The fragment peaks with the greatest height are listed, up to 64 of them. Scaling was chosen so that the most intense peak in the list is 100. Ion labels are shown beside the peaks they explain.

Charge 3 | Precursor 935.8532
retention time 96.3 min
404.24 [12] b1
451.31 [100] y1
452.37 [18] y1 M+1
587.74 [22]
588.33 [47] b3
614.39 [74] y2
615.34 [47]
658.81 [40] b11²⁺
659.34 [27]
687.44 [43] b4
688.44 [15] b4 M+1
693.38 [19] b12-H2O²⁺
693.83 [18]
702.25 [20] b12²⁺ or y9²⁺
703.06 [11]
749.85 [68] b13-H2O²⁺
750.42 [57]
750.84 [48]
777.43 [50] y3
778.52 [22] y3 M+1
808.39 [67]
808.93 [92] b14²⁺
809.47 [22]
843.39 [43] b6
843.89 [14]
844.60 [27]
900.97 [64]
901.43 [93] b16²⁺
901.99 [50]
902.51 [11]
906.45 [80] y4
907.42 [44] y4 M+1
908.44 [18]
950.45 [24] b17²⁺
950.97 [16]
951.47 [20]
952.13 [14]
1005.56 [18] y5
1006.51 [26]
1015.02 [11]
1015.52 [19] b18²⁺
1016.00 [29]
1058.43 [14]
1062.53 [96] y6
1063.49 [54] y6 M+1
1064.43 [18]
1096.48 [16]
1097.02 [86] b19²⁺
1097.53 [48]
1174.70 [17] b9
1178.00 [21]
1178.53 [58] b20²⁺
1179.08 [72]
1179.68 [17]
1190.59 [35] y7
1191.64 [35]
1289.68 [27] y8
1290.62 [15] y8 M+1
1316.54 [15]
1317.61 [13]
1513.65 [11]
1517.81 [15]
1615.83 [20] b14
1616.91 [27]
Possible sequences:
- [TMTpro]-VAIVGVGNC[Carbamidomethyl]AASLVQGVEYYK[TMTpro]	99%
Monoisotopic mass: 2804.5392 Da | Intensity explained: 59% | Bonds covered: 14 of 20 | Precursor neutral mass: 2804.538 Da

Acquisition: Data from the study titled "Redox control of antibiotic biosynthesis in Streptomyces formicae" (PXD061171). Source organism: Streptomyces formicae. Digested with trypsin. Instrument used: Orbitrap Eclipse. Fragmentation used: CID. The fragment scans are low resolution (about ±0.5 m/z).